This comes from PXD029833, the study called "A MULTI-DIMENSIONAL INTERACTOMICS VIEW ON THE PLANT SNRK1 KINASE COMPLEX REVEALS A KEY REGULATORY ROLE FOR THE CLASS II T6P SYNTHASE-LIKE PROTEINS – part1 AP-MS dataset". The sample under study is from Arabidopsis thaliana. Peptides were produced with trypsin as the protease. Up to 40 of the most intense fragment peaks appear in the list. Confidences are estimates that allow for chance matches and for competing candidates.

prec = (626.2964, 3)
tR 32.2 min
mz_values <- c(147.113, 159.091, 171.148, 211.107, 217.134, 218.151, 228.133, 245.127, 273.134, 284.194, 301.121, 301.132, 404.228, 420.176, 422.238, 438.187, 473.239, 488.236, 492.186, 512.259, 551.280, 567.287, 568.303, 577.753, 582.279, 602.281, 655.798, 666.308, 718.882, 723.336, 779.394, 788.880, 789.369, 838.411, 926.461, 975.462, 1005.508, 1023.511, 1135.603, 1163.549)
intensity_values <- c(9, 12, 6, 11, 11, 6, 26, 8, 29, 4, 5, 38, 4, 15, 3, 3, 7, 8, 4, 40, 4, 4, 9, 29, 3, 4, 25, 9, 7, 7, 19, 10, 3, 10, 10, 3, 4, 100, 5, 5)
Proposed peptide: HYHYISTHDVGYWAK - 99%
PTMs: none
Elemental formula: C89H117N23O23
Precursor error: -1.0 ppm
Explained intensity: 41%
Cleavages seen: 10 of 14
Neutral mass: 1875.867 Da
Fragment ions:
147.113 → y1 +K
218.151 → y2 +A
404.228 → y3 +W
567.287 → y4 +Y
838.411 → y7 +DVG
975.462 → y8 +H
488.236 → y8 2+
1163.549 → y10 +ST
582.279 → y10 2+
788.880 → y13 2+ +HYI
301.132 → b2 +HY
438.187 → b3 +H
577.753 → b9 2+
655.798 → b11 2+ +VG
420.176 → b3-H2O
273.134 → a2
159.091 → W immonium